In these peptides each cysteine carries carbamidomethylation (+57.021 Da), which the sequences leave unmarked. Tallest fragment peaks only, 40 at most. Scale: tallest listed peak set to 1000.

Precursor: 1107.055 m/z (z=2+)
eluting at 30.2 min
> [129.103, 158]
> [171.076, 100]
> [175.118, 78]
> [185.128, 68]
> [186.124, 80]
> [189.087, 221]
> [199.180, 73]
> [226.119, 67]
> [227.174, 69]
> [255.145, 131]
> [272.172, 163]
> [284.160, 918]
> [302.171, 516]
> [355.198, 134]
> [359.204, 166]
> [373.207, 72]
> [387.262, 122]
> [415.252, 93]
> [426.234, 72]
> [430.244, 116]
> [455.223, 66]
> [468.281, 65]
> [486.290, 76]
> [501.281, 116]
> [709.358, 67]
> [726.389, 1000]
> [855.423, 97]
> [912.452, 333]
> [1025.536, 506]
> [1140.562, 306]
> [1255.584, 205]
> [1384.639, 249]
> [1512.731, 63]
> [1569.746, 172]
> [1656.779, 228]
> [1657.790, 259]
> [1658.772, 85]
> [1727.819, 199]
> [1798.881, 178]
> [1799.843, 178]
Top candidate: TSLIAASGKEDDLGEPQAASPR
Posterior probability: 0.99
Competing matches: none
Elemental formula: C92H153N27O36
Bonds covered: 19 of 21
Peaks accounted for: b2-H2O+ at 171.076, y1+ at 175.118, IA internal at 185.128, GK internal at 186.124, b2+ at 189.087, LI-CO internal at 199.180, PQ internal at 226.119, LI internal at 227.174, y2-NH3+ at 255.145, y2+ at 272.172, b3-H2O+ at 284.160, b3+ at 302.171, y3+ at 359.204, a4+ at 387.262, b4+ at 415.252, y4+ at 430.244, PQAAS internal at 455.223, b5-H2O+ at 468.281, b5+ at 486.290, y5+ at 501.281, y7-NH3+ at 709.358, y7+ at 726.389, y8+ at 855.423, y9+ at 912.452, y10+ at 1025.536, y11+ at 1140.562, y12+ at 1255.584, y13+ at 1384.639, y14+ at 1512.731, y15+ at 1569.746, y16+ at 1656.779, y16+ isotope at 1657.790, y17+ at 1727.819

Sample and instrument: Fragmented using HCD. Origin: chemical peptide synthesis.